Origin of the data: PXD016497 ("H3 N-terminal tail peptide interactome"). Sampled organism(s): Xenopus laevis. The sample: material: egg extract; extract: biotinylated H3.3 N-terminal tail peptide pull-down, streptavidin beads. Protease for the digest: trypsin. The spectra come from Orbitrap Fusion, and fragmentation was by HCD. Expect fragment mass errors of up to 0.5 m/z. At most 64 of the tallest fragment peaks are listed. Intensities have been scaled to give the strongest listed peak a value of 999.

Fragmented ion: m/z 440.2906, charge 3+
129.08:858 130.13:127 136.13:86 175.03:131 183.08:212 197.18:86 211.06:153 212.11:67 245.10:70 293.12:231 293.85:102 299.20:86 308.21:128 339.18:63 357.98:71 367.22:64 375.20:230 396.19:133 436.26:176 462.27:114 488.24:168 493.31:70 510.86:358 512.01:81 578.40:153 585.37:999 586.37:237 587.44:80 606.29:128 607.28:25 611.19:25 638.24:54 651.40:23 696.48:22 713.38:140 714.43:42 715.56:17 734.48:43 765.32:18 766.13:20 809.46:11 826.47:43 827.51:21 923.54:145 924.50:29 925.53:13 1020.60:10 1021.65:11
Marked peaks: 585.37: y5, 510.86: y9 2+, 586.37: y5 isotope, 293.12: y5 2+, 375.20: y3, 488.24: y4, 923.54: y8, 713.38: y6, 396.19: b4, 175.03: y1, 606.29: b6, 462.27: y8 2+, 299.20: b3, 493.31: b5, 826.47: y7, 734.48: b7, 714.43: y6 isotope, 924.50: y8 isotope, 607.28: b6 isotope, 827.51: y7 isotope, 1020.60: y9
Sequence: KGLPPIKPIISR (confidence 0.99)
Chemical formula: C62H111N17O14; Bonds covered: 8 of 11; Stretches of unproven order: K1-L3, I10-S11